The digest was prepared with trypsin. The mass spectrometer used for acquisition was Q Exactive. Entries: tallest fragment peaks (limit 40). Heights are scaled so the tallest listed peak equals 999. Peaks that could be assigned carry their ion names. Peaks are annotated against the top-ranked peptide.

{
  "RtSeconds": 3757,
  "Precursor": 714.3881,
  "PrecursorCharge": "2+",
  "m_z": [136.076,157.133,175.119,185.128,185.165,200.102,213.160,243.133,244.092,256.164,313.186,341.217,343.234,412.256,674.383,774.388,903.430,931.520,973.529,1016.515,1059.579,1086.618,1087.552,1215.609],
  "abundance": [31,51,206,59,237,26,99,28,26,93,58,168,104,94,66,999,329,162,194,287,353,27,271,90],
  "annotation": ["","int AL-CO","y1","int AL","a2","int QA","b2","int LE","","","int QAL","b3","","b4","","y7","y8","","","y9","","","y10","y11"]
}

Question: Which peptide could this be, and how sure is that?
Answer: LVQALEPWTGSAR
Confidence: 0.99